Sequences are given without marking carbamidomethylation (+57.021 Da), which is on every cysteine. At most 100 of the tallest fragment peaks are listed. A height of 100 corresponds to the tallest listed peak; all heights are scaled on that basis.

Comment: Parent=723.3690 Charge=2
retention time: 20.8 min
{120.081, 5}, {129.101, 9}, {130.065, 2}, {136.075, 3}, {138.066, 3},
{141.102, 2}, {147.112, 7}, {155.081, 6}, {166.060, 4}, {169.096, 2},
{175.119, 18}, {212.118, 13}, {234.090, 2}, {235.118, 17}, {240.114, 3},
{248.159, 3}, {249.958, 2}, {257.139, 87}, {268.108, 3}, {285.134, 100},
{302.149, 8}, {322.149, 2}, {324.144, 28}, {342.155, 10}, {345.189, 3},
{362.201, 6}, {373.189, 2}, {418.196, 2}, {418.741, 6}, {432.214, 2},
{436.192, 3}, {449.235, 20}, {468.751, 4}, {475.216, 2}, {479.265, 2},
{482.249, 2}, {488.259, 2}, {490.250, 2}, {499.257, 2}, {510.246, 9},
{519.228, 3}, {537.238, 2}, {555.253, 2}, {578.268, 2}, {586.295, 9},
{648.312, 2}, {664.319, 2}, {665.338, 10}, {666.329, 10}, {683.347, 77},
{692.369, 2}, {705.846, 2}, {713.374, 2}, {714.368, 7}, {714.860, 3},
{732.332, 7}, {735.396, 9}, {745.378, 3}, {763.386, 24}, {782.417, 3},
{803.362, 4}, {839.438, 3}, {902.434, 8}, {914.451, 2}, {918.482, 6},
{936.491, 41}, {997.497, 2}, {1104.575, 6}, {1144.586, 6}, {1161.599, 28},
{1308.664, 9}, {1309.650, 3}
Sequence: HFGPAPGVPHSNTK (very high, 99%)
Matched intensity: 85%
Cleavages seen: 12 of 13
Peak identities: {"immonium F": 120.081, "y1-H2O": 129.101, "internal PA-CO": 141.102, "y1": 147.112, "internal GP": 155.081, "internal PA": 169.096, "internal PH": 235.118, "y2": 248.159, "a2": 257.139, "b2": 285.134, "internal FGP": 302.149, "internal PHS": 322.149, "b3-H2O": 324.144, "b3": 342.155, "y3": 362.201, "b8-H2O++": 373.189, "y4-NH3": 432.214, "internal PHSN": 436.192, "y4": 449.235, "y9++": 468.751, "a5": 482.249, "internal PGVPH": 488.259, "b10-H2O++": 490.250, "b10++": 499.257, "b5": 510.246, "internal PHSNT": 537.238, "y5": 586.295, "b7": 664.319, "y6-H2O": 665.338, "y6-NH3": 666.329, "y6": 683.347, "parent-H2O++": 714.368, "parent-NH3++": 714.860, "a8": 735.396, "b8-H2O": 745.378, "b8": 763.386, "y7": 782.417, "y8": 839.438, "y9-H2O": 918.482, "y9": 936.491, "b10": 997.497, "y11": 1104.575, "y12-NH3": 1144.586, "y12": 1161.599, "y13": 1308.664}

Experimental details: Organism: Arabidopsis thaliana. Recorded for this sample: material: seedlings; genotype: expressing LTi6b-GFP; treatment: control bait LTi6b-GFP; time: 10 days old; extract: GFP-Trap immunoprecipitation, on-bead trypsin digest. Digestion was done with trypsin. Instrument: Q Exactive (fragmentation by HCD).